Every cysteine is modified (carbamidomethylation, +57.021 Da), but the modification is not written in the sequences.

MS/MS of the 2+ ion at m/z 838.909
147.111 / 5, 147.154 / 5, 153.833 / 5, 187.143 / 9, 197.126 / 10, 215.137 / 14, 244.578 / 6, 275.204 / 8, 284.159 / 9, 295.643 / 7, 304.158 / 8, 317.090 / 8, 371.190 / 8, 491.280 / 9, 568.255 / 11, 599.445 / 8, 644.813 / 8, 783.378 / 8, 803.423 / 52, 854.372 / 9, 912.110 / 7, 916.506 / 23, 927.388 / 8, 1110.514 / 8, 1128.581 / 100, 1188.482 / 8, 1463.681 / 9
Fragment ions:
147.11: y1
187.14: a2
197.13: b2-H2O
215.14: b2
275.20: y2
284.16: b3-H2O
371.19: b4-H2O
491.28: y4
644.81: y11++
803.42: y7
916.51: y8
1128.58: y10
Proposed peptides:
1. LTSSCPDLPSQTDKK | 99%
Modified residues: only the fixed ones | Explained intensity: 69% | Cleavages seen: 8 of 14 | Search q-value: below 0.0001 | Protein match: Syntaxin-17 (STX17, P56962) | Protein's organism: Homo sapiens | Measured neutral mass: 1675.803 Da | Order not fixed by the main ion series: L1-T2, P6-D7, P9-Q11, T12-D13

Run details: The sample under study is from Homo sapiens. RPE pellets freeze/thawed, differential centrifugation to organelle-enriched fraction; surfactant cocktail extraction, precipitation, on-pellet tryptic digestion; nano-LC (65 cm C18, 180 min) Orbitrap Fusion Lumos DDA, HCD, 240k MS1 (IonStar label-free). Sample details: material: retinal pigment epithelium, organelle-enriched fraction; clinical group: no AMD (Minnesota Grading System stage 1). The peptides result from digestion with trypsin. Analysis was carried out on Orbitrap Fusion Lumos.